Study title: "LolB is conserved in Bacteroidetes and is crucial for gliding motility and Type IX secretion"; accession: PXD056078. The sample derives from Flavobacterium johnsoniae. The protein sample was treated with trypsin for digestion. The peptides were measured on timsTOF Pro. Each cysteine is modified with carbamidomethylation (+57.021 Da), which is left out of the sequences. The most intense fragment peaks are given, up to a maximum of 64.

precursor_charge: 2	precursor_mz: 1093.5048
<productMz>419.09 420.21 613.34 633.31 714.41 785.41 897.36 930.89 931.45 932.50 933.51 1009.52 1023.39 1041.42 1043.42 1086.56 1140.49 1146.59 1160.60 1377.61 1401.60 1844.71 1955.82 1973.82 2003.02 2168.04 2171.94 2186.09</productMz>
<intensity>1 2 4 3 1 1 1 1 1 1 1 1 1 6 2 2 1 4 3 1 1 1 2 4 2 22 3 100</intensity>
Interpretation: VILATDGDFNVGSSSNSDMEK (confidence 0.90)
Elemental formula: C90H144N24O37S
Share of listed intensity explained: 11%
Cleavages seen: 6 of 20
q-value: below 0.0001
Precursor neutral mass: 2184.995 Da
Residues the ladder does not order: V1-I2, A4-D8, F9-N10, G12-S13, S14-K21
Peak assignments:
| m/z | ion |
|---|---|
| 785.41 | b8 |
| 897.36 | y8 |
| 930.89 | y18++ |
| 1023.39 | y10-H2O |
| 1041.42 | y10 |
| 1140.49 | y11 |
| 1401.60 | y13 |
| 1955.82 | y19-H2O |
| 1973.82 | y19 |